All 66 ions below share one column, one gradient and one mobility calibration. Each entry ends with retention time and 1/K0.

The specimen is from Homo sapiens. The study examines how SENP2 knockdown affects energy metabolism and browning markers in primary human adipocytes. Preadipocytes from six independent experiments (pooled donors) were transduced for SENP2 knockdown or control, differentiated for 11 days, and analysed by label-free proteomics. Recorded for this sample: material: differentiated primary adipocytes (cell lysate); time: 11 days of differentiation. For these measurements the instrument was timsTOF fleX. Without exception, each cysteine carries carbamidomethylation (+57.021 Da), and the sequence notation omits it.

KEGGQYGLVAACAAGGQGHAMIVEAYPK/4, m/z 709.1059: 34.3 min, 1/K0 0.959
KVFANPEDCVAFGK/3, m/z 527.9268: 25.2 min, 1/K0 0.802
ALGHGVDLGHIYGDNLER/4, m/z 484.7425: 31.6 min, 1/K0 0.845
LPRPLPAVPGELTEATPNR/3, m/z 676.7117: 36.2 min, 1/K0 0.880
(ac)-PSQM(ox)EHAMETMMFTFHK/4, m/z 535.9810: 61.0 min, 1/K0 0.798
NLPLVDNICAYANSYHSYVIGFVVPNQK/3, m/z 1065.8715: 79.0 min, 1/K0 1.049
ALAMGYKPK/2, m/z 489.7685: 7.1 min, 1/K0 0.851
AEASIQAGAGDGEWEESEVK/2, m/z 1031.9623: 26.3 min, 1/K0 1.127
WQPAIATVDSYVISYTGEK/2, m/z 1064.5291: 68.1 min, 1/K0 1.201
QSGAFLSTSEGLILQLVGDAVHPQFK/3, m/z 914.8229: 80.5 min, 1/K0 1.145
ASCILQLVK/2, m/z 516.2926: 39.4 min, 1/K0 0.845
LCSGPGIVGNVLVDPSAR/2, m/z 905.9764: 44.7 min, 1/K0 1.089
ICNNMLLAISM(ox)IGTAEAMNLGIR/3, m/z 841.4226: 80.3 min, 1/K0 1.059
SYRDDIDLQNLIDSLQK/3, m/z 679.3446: 69.5 min, 1/K0 0.844
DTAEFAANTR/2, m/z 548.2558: 6.9 min, 1/K0 0.844
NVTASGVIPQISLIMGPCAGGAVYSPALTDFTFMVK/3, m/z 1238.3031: 80.2 min, 1/K0 1.128
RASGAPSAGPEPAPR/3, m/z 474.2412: 4.9 min, 1/K0 0.729
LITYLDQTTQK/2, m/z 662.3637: 25.3 min, 1/K0 0.939
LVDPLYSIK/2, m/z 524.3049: 41.1 min, 1/K0 0.825
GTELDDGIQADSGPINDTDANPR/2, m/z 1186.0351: 27.5 min, 1/K0 1.203
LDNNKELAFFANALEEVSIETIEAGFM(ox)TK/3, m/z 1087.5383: 80.8 min, 1/K0 1.076
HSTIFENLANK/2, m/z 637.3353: 23.8 min, 1/K0 0.909
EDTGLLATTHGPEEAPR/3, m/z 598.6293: 17.8 min, 1/K0 0.836
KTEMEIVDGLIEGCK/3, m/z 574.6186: 53.3 min, 1/K0 0.816
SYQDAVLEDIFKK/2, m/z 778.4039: 55.2 min, 1/K0 1.050
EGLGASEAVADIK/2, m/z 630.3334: 25.1 min, 1/K0 0.936
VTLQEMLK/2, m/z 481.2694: 39.5 min, 1/K0 0.816
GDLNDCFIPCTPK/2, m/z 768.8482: 34.2 min, 1/K0 1.025
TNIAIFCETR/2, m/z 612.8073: 34.1 min, 1/K0 0.873
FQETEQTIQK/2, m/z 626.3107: 6.6 min, 1/K0 0.895
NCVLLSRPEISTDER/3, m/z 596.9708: 25.0 min, 1/K0 0.840
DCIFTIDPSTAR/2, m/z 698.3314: 40.5 min, 1/K0 0.944
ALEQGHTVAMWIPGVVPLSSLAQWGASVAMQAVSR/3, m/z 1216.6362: 80.8 min, 1/K0 1.164
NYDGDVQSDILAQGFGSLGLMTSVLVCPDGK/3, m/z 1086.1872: 80.4 min, 1/K0 1.096
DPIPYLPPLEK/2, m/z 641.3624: 49.7 min, 1/K0 0.916
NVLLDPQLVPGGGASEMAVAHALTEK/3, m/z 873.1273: 63.0 min, 1/K0 1.099
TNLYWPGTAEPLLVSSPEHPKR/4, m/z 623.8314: 45.9 min, 1/K0 0.889
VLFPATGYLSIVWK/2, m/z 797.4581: 79.3 min, 1/K0 1.046
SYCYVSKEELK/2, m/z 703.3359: 11.3 min, 1/K0 0.997
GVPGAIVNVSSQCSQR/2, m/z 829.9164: 20.8 min, 1/K0 1.047
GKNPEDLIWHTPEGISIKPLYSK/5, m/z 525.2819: 47.1 min, 1/K0 0.843
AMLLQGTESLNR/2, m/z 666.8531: 29.3 min, 1/K0 0.932
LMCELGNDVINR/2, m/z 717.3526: 31.8 min, 1/K0 0.962
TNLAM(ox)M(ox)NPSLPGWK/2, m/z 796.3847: 34.0 min, 1/K0 1.007
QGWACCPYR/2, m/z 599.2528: 17.6 min, 1/K0 0.882
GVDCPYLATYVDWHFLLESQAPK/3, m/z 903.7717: 78.3 min, 1/K0 0.970
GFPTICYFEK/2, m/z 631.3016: 49.1 min, 1/K0 0.908
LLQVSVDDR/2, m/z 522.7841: 20.1 min, 1/K0 0.859
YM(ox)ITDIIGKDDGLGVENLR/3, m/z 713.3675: 52.9 min, 1/K0 0.858
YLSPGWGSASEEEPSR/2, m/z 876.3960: 27.0 min, 1/K0 1.058
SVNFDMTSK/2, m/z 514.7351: 17.5 min, 1/K0 0.793
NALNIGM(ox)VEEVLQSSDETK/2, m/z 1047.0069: 57.9 min, 1/K0 1.152
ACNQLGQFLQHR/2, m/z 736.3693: 30.8 min, 1/K0 0.989
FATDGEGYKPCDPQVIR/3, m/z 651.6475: 21.4 min, 1/K0 0.829
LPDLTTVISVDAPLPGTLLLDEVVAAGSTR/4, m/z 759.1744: 80.8 min, 1/K0 1.032
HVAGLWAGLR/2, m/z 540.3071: 32.2 min, 1/K0 0.845
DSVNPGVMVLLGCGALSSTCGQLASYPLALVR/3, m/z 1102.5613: 79.9 min, 1/K0 1.084
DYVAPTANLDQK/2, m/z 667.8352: 15.8 min, 1/K0 0.931
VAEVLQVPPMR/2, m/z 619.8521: 34.4 min, 1/K0 0.897
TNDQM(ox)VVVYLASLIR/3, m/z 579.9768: 79.5 min, 1/K0 0.839
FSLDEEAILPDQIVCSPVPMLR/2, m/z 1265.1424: 78.2 min, 1/K0 1.287
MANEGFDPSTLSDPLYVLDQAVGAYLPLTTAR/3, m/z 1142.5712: 80.9 min, 1/K0 1.124
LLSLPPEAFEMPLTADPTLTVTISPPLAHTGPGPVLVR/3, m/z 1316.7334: 79.2 min, 1/K0 1.165
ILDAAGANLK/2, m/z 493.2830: 14.1 min, 1/K0 0.833
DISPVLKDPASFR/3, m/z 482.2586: 33.3 min, 1/K0 0.782
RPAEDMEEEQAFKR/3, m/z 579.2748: 7.8 min, 1/K0 0.837